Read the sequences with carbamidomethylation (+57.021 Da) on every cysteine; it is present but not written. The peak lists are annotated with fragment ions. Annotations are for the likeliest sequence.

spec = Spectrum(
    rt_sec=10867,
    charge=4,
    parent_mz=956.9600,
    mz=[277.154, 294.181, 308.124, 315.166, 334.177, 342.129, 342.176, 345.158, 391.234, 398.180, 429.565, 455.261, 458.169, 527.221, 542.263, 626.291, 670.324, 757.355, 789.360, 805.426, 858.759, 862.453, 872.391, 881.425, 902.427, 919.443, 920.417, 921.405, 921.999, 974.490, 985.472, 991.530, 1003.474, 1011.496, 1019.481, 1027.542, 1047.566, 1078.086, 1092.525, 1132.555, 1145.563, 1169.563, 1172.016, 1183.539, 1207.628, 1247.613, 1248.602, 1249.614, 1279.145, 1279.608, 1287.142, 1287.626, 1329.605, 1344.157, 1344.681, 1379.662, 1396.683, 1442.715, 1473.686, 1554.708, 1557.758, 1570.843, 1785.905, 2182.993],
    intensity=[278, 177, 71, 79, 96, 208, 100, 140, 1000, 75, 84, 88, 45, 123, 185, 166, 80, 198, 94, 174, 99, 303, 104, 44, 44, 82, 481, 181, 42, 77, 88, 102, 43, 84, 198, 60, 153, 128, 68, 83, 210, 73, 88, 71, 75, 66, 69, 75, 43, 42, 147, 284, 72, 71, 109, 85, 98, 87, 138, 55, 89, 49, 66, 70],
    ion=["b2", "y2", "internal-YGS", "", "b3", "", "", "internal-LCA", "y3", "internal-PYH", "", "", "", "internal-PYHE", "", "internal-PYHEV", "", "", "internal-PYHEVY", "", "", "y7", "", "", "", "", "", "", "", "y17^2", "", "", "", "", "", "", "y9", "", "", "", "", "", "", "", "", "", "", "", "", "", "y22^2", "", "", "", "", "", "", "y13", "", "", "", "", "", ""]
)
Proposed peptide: IYGSEEDLCALPYHEVYTIQGNSHGKPCTIPFK at M+1
ID confidence: highly likely, 85%
Chemical formula: C171H255N43O53S2 | Calculated monoisotopic mass: 3822.8022 Da | Explained intensity: 37% | Bond coverage: 9 of 32 | From protein: C-type mannose receptor 2 (MRC2, Q9UBG0) | Species: Homo sapiens | Neutral mass: 3823.811 Da (M+1 peak) | Order not shown by the fragments: I1-Y2, S4-L11, P12-V16, Y17-Q20, G21-H24, G25-K26, P27-I30, F32-K33

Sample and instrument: Derived from Homo sapiens. Sample conditions: material: eutopic endometrial stromal cells; clinical group: control (no endometriosis); method: SILAC spike-in standard, Q Exactive LC-MS/MS. The protein sample was treated with trypsin for digestion. Spectra were acquired by HCD fragmentation.